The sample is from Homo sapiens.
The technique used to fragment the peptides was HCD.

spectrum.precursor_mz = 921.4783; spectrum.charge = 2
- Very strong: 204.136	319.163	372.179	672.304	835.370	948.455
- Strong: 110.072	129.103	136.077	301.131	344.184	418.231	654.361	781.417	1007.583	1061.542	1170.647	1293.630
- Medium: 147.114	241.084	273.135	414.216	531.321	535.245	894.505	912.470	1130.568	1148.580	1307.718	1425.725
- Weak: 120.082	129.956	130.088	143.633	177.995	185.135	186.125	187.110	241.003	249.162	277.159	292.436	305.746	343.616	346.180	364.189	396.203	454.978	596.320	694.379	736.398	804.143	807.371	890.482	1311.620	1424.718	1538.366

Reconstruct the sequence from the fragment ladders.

The precursor has m/z 921.4783 and charge 2+, which gives a neutral mass of 1840.942 Da.

y ions read from the C-terminal end; the starting point is water plus a proton (19.018):
y1 147.114: +128.096 = K
y2 204.136: +57.022 = G
y3 319.163: +115.027 = D
y4 418.231: +99.068 = V
y5 531.321: +113.090 = L/I
y6 694.379: +163.058 = Y
y7 781.417: +87.038 = S
y8 894.505: +113.088 = L/I
y9 1007.583: +113.078 = L/I
y10 1170.647: +163.064 = Y
y11 1307.718: +137.071 = H
Spacing between the final y ion and MH+: 534.23 = residues not identified by this step

b ladder, starting at 1.007 for a proton, read from the N-terminus:
b? 372.179: +371.172 = residues not identified by this step
b? 535.245: +163.066 = Y
b? 672.304: +137.059 = H
b? 835.370: +163.066 = Y
b? 948.455: +113.085 = L/I
b? 1061.542: +113.087 = L/I
b? 1148.580: +87.038 = S
b? 1424.718: +276.138 = a gap consistent with L/I + Y

These steps get as far as [371.172 Da]YHYLLSYLVDGK, leaving the gaps open. L is written for L/I.

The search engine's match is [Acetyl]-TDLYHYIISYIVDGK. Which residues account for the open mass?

Gap 371.172 -> [Acetyl]-TDL (371.169)
The peptide's calculated mass is 1840.925 Da.

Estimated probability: 99%
Fragment annotation: 110.072 (imm. H); 129.103 (y1-H2O); 130.088 (y1-NH3); 136.077 (imm. Y); 147.114 (y1); 186.125 (y2-H2O); 187.110 (y2-NH3); 204.136 (y2); 241.084 (b2-H2O); 249.162 (internal LY-CO); 273.135 (internal YH-CO); 277.159 (internal LY); 301.131 (internal YH); 319.163 (y3); 344.184 (a3); 346.180 (internal ISY-H2O); 364.189 (internal ISY); 372.179 (b3); 414.216 (internal LYH); 418.231 (y4); 531.321 (y5); 535.245 (b4); 654.361 (y11++); 672.304 (b5); 694.379 (y6); 781.417 (y7); 807.371 (a6); 835.370 (b6); 894.505 (y8); 912.470 (precursor-H2O++); 948.455 (b7); 1007.583 (y9); 1061.542 (b8); 1130.568 (b9-H2O); 1148.580 (b9); 1170.647 (y10); 1293.630 (b10-H2O); 1307.718 (y11); 1311.620 (b10); 1424.718 (b11); 1425.725 (b11 isotope)